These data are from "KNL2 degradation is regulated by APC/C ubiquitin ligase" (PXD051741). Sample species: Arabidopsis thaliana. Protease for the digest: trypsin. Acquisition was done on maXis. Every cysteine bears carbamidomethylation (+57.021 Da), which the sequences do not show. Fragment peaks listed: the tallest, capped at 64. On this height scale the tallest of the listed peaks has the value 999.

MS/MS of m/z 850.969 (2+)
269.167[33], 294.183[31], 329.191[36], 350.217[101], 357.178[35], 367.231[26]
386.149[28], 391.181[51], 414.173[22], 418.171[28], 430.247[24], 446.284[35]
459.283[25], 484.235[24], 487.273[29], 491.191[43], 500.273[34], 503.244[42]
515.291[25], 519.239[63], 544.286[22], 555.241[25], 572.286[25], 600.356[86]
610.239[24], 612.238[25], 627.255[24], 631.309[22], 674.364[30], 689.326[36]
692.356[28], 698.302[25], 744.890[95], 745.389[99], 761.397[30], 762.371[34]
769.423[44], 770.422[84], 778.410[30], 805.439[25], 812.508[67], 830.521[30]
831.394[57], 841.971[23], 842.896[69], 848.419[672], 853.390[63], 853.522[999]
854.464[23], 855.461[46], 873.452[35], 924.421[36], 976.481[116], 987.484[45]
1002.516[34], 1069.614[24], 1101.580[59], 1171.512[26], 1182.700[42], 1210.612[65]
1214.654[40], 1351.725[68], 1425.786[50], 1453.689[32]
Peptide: IVHHIVQELLGADEK (prob. 98%)
Modifications: none
Monoisotopic mass: 1699.9257 Da
Explained intensity: 21%
Cleavages seen: 9 of 14
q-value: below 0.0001
Ion assignments:
b3: 350.22
y3: 391.18
a4: 459.28
b4: 487.27
y5: 519.24
b5: 600.36
y13++: 744.89
y13++ 13C: 745.39
precursor-H2O++: 841.97
y9: 1002.52
b9: 1069.61
y10: 1101.58
b10: 1182.70
y11: 1214.65
y12: 1351.73
b13: 1425.79